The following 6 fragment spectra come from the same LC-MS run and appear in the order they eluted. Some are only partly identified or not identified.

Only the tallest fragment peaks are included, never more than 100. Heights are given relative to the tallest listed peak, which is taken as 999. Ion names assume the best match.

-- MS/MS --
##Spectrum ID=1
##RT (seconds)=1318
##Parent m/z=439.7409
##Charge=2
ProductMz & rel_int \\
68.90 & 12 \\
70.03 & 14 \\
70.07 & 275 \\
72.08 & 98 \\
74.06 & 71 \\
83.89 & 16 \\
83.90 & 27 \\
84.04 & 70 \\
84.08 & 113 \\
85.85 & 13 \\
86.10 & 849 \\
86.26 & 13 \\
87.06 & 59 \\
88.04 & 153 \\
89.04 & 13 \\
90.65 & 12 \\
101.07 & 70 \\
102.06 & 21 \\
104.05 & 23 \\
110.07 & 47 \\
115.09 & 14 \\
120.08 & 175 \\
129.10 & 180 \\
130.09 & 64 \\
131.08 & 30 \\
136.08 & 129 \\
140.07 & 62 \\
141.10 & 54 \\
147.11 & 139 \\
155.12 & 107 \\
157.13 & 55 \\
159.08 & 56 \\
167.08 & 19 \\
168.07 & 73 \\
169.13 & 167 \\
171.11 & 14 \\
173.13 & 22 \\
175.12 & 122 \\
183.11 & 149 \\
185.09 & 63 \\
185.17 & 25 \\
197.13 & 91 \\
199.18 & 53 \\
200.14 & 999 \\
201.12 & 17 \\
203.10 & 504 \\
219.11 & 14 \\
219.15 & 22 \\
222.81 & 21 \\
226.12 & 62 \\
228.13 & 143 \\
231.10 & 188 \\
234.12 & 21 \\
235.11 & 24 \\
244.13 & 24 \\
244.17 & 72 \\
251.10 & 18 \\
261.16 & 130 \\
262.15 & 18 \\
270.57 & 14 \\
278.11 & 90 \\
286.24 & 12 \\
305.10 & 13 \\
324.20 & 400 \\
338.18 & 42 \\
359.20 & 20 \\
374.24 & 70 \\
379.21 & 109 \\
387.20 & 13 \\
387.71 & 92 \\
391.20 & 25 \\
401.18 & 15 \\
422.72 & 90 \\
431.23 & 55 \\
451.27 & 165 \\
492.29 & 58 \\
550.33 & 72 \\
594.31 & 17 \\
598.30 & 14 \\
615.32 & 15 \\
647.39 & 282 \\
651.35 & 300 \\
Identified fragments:
175.12 y1 +R
338.18 y2 +Y
451.27 y3 +L
550.33 y4 +V
647.39 y5 +P
324.20 y5 2+
231.10 b2 +TE
74.06 a1
203.10 a2
70.07 immonium P
72.08 immonium V
84.04 immonium E-H2O
86.10 immonium L/I
102.06 immonium E
136.08 immonium Y
What it could be:
1. TEPVLYR selected as M+1, probability 0.80
2. NIGGYLNK, probability 0.05

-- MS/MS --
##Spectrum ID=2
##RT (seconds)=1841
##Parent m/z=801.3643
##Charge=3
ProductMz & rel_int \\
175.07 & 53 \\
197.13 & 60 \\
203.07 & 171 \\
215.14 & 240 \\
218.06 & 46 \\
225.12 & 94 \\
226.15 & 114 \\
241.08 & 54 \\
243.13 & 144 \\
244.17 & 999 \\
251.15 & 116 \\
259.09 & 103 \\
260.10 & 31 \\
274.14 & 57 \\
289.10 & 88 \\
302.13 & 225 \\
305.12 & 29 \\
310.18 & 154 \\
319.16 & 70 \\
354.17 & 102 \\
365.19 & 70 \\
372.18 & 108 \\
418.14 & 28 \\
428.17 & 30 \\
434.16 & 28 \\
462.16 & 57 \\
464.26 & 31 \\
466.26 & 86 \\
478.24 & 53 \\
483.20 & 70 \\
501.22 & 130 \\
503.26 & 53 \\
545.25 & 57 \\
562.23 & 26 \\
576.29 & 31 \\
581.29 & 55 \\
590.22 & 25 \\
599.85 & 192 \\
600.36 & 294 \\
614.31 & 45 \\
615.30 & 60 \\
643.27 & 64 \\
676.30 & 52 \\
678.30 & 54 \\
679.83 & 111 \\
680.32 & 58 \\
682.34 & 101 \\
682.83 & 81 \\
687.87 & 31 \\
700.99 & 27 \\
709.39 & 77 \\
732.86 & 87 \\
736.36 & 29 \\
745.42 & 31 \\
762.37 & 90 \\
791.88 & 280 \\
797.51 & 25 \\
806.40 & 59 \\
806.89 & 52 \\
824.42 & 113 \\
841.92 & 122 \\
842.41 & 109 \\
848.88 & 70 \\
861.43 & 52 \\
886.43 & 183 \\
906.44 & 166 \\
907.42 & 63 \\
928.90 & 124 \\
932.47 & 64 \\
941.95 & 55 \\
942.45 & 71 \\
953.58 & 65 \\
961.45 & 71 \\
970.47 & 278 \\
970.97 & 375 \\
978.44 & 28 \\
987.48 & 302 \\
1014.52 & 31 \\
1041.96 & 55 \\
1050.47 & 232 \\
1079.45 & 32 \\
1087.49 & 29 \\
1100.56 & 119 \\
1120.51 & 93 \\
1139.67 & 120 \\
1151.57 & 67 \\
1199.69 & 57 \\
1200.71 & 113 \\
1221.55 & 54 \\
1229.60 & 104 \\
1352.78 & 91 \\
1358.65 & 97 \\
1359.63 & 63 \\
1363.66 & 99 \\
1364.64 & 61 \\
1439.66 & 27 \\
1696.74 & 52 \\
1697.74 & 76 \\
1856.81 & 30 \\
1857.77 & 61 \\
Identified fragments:
244.17 y2 +PK
545.25 y5 +GED
676.30 y6 +M
886.43 y8 +PI
1014.52 y9 +K
1151.57 y10 +H
576.29 y10 2+
1363.66 y12 +PD
682.34 y12 2+
732.86 y13 2+ +T
806.40 y14 2+ +F
841.92 y15 2+ +A
906.44 y16 2+ +E
941.95 y17 2+ +A
970.47 y18 2+ +G
1050.47 y19 2+ +C(cam)
203.07 b2 +SD
302.13 b3 +V
462.16 b4 +C(cam)
590.22 b6 +GA
1856.81 b17
928.90 b17 2+
1079.45 b20 2+ +GED
226.15 y2-H2O
961.45 y18-H2O 2+
1041.96 y19-NH3 2+
175.07 a2
274.14 a3
562.23 a6
289.10 internal C(cam)GA
418.14 internal C(cam)GAE
478.24 internal PDHK
643.27 internal PIMGED
942.45 y17 2+ iso1
970.97 y18 2+ iso1
What it could be:
1. SDVC(cam)GAEAFTPDHKPIMGEDPK selected as M+1, probability 0.99

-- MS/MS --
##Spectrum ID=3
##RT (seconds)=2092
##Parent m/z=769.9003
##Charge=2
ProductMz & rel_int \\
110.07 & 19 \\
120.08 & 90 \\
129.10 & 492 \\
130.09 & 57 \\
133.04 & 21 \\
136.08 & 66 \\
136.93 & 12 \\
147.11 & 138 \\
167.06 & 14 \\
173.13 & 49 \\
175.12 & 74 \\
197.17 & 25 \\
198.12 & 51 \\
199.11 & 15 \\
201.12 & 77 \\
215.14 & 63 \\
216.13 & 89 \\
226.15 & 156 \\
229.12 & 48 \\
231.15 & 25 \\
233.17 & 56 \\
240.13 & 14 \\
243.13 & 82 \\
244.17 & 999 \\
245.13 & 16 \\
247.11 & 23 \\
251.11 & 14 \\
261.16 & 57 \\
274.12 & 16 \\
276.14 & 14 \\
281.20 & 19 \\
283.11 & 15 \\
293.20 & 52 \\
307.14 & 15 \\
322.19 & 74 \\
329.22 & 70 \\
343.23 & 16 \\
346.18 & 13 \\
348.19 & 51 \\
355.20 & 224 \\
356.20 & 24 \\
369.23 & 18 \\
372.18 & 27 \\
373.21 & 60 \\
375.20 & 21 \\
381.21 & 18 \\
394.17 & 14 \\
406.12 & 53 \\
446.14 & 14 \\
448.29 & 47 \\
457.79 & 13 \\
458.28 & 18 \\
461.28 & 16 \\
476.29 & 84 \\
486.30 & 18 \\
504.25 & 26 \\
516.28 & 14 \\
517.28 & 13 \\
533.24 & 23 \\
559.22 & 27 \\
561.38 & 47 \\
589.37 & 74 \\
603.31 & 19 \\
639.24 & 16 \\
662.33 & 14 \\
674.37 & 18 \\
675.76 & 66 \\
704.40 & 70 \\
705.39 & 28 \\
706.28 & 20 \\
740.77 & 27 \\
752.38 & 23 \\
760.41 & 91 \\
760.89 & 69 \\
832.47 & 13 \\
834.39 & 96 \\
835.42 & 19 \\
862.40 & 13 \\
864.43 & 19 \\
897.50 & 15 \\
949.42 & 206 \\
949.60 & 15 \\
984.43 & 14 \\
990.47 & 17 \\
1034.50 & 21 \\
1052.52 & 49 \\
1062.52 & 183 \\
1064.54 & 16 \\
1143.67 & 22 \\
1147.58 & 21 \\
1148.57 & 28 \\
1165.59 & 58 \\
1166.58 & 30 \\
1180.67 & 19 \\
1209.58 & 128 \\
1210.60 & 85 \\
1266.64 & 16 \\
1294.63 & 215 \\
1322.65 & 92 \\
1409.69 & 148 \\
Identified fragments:
147.11 y1 +K
244.17 y2 +P
373.21 y3 +E
486.30 y4 +I
674.37 y6 +ST
834.39 y7 +C(cam)
949.42 y8 +D
1062.52 y9 +I
1209.58 y10 +F
1322.65 y11 +L
1409.69 y12 +S
216.13 b2 +KS
329.22 b3 +L
476.29 b4 +F
589.37 b5 +I
704.40 b6 +D
864.43 b7 +C(cam)
1052.52 b9 +ST
1165.59 b10 +I
1294.63 b11 +E
129.10 y1-H2O
130.09 y1-NH3
226.15 y2-H2O
355.20 y3-H2O
198.12 b2-H2O
199.11 b2-NH3
458.28 b4-H2O
1034.50 b9-H2O
1147.58 b10-H2O
1148.57 b10-NH3
448.29 a4
1266.64 a11
760.89 parent-NH3 2+
173.13 internal SL-CO
201.12 internal SL
215.14 internal TI
229.12 internal ID
233.17 internal LF-CO
243.13 internal IE
261.16 internal LF
348.19 internal SLF
461.28 internal SLFI
120.08 immonium F
133.04 immonium C(cam)
What it could be:
1. KSLFIDC(cam)STIEPK selected as M+1, probability 0.99

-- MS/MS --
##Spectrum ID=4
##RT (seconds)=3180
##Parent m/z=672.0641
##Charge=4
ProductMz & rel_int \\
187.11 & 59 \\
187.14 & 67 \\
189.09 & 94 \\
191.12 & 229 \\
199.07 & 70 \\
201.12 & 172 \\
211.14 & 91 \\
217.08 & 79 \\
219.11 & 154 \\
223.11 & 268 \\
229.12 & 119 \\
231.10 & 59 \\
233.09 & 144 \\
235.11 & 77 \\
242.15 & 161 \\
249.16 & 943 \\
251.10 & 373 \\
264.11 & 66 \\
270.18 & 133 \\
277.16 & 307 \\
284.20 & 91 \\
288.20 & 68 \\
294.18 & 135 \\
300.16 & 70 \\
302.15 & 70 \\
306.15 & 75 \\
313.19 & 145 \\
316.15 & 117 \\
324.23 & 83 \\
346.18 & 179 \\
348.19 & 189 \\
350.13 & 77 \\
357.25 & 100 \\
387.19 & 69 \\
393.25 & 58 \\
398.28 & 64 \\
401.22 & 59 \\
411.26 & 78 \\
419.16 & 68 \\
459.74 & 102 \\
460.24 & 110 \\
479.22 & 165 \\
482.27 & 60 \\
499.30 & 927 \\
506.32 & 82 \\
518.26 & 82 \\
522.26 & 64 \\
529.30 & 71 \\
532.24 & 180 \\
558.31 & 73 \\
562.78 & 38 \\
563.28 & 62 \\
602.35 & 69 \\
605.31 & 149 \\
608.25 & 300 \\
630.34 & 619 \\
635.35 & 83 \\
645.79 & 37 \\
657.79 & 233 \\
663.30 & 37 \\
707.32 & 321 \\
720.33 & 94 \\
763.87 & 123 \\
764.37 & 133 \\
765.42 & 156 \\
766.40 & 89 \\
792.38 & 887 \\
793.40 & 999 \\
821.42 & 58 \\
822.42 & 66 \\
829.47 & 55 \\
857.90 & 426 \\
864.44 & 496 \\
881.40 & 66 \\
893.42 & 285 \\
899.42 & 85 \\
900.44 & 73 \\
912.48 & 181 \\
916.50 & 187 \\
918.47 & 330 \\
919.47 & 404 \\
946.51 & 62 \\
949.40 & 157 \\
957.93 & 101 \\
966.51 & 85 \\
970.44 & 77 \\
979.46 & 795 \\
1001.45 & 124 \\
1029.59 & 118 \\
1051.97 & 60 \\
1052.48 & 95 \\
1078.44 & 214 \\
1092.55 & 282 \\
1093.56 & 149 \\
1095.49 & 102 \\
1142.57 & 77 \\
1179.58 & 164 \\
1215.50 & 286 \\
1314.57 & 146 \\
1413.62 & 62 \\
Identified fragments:
294.18 y2 +FK
518.26 y4 +SH
605.31 y5 +S
720.33 y6 +D
949.40 y8 +ND
1078.44 y9 +E
1215.50 y10 +H
608.25 y10 2+
1314.57 y11 +V
657.79 y11 2+
1413.62 y12 +V
707.32 y12 2+
763.87 y13 2+ +I
792.38 y14 2+ +G
857.90 y15 2+ +M
893.42 y16 2+ +A
957.93 y17 2+ +E
1001.45 y18 2+ +S
1051.97 y19 2+ +T
1095.49 y20 2+ +S
277.16 b2 +YI
348.19 b3 +A
899.42 b8
970.44 b9 +A
881.40 b8-H2O
249.16 a2
270.18 internal GIV
302.15 internal MGI
306.15 internal AFS
401.22 internal MGIV
419.16 internal SEAM
764.37 y13 2+ iso1
1052.48 y19 2+ iso1
What it could be:
1. YIAFSTSEAMGIVVHENDDSSHFK selected as M+1, probability 0.99

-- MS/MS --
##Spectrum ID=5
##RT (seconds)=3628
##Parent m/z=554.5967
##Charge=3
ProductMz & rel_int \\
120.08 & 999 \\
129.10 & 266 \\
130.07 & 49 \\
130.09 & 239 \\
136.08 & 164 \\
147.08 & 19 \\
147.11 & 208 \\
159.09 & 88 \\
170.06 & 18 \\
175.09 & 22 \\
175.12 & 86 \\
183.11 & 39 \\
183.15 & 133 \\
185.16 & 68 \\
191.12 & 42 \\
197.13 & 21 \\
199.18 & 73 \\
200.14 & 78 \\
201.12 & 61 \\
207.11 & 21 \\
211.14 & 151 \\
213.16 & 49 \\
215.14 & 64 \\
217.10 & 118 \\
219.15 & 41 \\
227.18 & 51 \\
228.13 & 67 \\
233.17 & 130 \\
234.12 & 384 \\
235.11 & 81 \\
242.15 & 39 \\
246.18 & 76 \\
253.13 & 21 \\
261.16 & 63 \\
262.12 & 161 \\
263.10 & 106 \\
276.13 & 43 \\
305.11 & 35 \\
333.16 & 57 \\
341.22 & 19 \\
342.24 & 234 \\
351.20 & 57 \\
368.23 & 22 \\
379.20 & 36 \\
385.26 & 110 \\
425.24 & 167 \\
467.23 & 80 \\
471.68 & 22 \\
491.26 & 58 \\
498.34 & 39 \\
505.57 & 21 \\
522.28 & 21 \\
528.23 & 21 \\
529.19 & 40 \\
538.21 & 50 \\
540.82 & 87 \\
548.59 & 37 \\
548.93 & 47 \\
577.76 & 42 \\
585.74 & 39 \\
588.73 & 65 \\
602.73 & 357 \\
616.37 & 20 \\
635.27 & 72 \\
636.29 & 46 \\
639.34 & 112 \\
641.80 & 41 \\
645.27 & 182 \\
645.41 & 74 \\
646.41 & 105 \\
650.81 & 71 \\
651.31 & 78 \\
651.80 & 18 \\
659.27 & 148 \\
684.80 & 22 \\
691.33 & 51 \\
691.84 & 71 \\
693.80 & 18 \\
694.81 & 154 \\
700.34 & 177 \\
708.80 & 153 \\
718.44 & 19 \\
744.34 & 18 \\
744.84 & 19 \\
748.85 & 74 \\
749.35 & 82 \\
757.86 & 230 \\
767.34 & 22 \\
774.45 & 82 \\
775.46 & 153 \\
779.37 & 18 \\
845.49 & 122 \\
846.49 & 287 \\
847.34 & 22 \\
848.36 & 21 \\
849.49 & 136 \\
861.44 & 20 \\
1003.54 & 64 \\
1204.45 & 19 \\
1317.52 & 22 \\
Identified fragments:
147.11 y1 +K
246.18 y2 +V
650.81 y11 2+
700.34 y12 2+ +V
467.23 y12 3+
757.86 y13 2+ +D
505.57 y13 3+
263.10 b2 +FD
1204.45 b10
1317.52 b11 +I
129.10 y1-H2O
130.09 y1-NH3
641.80 y11-H2O 2+
691.33 y12-H2O 2+
691.84 y12-NH3 2+
748.85 y13-H2O 2+
749.35 y13-NH3 2+
235.11 a2
548.59 parent-H2O 3+
548.93 parent-NH3 3+
120.08 immonium F
136.08 immonium Y
651.31 y11 2+ iso1
What it could be:
1. FDVSQYAPEEIVVK + a calcium ion in place of two protons (+37.947 Da) (site open), probability 0.90

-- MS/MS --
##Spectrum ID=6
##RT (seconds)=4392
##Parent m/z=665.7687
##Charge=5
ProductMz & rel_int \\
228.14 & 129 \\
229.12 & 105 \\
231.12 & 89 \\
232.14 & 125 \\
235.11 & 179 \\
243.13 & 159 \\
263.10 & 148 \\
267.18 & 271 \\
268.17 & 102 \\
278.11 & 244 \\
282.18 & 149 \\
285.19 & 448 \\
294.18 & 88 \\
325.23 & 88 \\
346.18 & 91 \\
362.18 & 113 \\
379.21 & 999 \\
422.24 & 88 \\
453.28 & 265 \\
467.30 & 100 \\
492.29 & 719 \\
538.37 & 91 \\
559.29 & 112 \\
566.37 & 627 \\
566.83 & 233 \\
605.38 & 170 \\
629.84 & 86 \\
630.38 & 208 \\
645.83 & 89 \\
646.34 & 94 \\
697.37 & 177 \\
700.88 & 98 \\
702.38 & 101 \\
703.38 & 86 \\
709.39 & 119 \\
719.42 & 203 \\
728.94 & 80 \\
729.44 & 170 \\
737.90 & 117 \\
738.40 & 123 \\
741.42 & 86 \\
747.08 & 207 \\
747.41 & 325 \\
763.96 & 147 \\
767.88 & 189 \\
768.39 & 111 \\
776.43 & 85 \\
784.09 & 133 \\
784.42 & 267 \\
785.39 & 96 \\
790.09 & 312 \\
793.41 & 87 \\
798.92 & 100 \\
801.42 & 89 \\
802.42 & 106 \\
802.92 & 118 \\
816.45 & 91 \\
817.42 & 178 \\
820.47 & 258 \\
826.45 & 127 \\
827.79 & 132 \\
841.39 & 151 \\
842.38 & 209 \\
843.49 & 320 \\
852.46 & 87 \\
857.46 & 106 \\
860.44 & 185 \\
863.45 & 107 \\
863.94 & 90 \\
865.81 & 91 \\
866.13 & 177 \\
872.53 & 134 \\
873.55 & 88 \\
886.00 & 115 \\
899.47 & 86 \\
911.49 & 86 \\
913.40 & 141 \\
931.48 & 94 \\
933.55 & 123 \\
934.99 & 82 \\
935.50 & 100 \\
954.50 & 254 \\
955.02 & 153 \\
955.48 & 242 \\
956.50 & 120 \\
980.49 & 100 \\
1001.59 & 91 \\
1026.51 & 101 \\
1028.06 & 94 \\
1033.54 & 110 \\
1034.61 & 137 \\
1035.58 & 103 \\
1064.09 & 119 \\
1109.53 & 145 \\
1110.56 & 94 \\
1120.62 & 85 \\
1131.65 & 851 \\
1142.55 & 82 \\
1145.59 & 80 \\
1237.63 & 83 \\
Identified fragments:
232.14 y2 +GR
379.21 y3 +F
492.29 y4 +L
605.38 y5 +L
719.42 y6 +N
820.47 y7 +T
933.55 y8 +I
1034.61 y9 +T
1131.65 y10 +P
630.38 y11 2+ +K
763.96 y14 2+ +APV
886.00 y16 2+ +ED
954.50 y17 2+ +H
1028.06 y18 2+ +F
709.39 y19 3+ +A
747.08 y20 3+ +L
790.09 y21 3+ +E
827.79 y22 3+ +I
865.81 y23 3+ +N
285.19 b3 +GKV
453.28 b5 +PA
566.37 b6 +I
729.44 b7 +Y
843.49 b8 +N
422.24 b8 2+
899.47 b16 2+
934.99 b17 2+ +A
362.18 y3-NH3
702.38 y6-NH3
267.18 b3-H2O
268.17 b3-NH3
826.45 b8-NH3
538.37 a6
228.14 internal NI
243.13 internal IE
278.11 internal YN
282.18 internal PAI
325.23 internal KVP
559.29 internal PAIYN
747.41 y20 3+ iso1
What it could be:
1. GKVPAIYNIELAFHEDAPVKPTITNLLFGR selected as M+1, probability 0.99

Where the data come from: The sample was taken from Psylliodes chrysocephalus. Recorded for this sample: material: whole body, adult females (pool of 4). Proteins were proteolysed with trypsin. Fragmentation: HCD; instrument: Q Exactive.